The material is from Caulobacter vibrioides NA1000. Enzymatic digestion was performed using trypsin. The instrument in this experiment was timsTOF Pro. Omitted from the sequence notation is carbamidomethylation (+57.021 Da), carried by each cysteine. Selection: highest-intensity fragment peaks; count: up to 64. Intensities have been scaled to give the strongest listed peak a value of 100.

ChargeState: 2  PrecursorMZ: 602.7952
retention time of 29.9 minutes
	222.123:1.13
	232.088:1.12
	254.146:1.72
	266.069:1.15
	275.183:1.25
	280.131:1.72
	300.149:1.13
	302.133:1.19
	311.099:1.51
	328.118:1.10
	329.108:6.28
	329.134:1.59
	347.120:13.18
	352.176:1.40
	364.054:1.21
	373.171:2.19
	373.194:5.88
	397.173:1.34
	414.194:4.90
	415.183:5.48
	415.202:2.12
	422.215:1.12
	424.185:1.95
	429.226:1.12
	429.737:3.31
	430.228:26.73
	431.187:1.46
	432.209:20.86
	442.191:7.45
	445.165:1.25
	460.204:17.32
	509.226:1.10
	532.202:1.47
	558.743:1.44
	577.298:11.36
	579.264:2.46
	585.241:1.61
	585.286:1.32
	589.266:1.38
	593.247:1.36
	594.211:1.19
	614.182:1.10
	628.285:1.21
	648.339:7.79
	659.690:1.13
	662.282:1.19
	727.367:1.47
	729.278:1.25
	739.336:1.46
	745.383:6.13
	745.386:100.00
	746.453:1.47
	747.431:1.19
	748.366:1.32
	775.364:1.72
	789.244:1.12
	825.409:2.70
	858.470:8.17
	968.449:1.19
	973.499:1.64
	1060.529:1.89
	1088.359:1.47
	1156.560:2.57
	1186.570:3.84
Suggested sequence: SGSDLPAFPGEK, confident, 99%
Mods: none; Elemental formula: C53H81N13O19; Calculated mass: 1203.5772 Da; Mass error: -1.1 ppm; Share of listed intensity explained: 75%; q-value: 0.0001; Protein's organism: Caulobacter vibrioides; Order not shown by the fragments: S1-G2, P9-K12
Assignments: b(4)-H2O at 329.108, b(4) at 347.120, int(GSDL) at 373.171, y(7)++ at 373.194, y(8)++ at 429.737, y(4) at 430.228, a(5) at 432.209, b(5)-H2O at 442.191, b(5) at 460.204, y(5) at 577.298, b(7) at 628.285, y(6) at 648.339, y(7)-H2O at 727.367, y(7) at 745.386, b(8) at 775.364, y(8) at 858.470, y(9) at 973.499, y(10) at 1060.529